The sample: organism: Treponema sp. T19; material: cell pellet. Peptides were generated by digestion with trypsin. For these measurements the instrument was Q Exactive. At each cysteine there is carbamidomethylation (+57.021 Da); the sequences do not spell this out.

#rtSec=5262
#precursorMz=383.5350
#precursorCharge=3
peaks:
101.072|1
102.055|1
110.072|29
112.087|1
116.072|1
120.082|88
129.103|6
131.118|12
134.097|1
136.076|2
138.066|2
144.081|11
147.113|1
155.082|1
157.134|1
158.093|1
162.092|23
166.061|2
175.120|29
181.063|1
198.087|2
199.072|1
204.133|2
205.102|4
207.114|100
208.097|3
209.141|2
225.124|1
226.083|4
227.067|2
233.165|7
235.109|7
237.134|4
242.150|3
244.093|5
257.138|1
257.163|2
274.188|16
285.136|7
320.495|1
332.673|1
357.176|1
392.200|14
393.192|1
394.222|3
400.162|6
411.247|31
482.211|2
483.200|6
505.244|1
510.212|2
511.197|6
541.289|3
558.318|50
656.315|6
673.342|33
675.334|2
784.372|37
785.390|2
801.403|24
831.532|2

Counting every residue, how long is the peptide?
Residues: 9.

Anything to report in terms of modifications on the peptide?
No.

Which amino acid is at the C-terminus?
Arginine, R.

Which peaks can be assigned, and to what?
101.072: imm. Q | 110.072: imm. H | 112.087: imm. R-NH3 | 120.082: imm. F | 158.093: y1-NH3 | 175.120: y1 | 207.114: a2 | 209.141: internal HV-CO | 235.109: b2 | 237.134: internal HV | 242.150: internal IQ | 244.093: internal QD | 257.138: internal FH-CO | 257.163: y2-NH3 | 274.188: y2 | 285.136: internal FH | 357.176: internal IQD | 392.200: y6-H2O++ | 394.222: y3-NH3 | 400.162: internal DFH | 411.247: y3 | 541.289: y4-NH3 | 558.318: y4 | 656.315: y5-NH3 | 673.342: y5 | 784.372: y6-NH3 | 801.403: y6

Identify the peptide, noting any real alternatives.
1. SFIQDFHVR, near certain, 99%

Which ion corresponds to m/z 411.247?
Peak at m/z 411.247, assigned y3: the last 3 residues (HVR), charge 1+.

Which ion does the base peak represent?
Ion: a2. m/z: 207.114. Corresponds to the first 2 residues (SF), charge 1+, minus CO.

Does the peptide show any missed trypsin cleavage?
None were missed.